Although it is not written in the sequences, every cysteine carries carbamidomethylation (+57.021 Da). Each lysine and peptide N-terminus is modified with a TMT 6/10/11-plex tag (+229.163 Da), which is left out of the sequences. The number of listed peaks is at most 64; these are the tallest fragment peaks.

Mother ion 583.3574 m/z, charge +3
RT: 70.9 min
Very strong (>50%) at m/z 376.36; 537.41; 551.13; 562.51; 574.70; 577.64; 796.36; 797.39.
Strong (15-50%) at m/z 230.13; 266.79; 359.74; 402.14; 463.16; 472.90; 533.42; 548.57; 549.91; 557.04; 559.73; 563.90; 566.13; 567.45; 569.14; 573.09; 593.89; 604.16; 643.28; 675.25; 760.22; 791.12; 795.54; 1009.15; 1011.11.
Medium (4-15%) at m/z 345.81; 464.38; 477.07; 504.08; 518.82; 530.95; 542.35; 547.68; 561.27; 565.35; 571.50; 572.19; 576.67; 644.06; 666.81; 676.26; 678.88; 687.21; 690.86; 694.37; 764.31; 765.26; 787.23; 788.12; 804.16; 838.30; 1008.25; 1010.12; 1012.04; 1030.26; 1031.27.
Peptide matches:
1. MKPEELVSK | 99%
Share of listed intensity explained: 29% | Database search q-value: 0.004 | Measured neutral mass: 1747.050 Da | Residues whose order the peaks leave open: K2-E4
Fragment matches: y3 at 562.51 | p-H2O+++ at 577.64 | b5++ at 537.41 | y1 at 376.36 | b4++ at 472.90 | b6++ at 593.89 | b7++ at 643.28 | y2 at 463.16 | y8++ at 694.37 | b8++ at 687.21

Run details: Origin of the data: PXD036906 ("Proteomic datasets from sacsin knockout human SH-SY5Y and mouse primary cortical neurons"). Organism: Mus musculus. Enzyme used for proteolysis: trypsin. Fragmented by CID. Fragment m/z values are accurate only to about 0.5.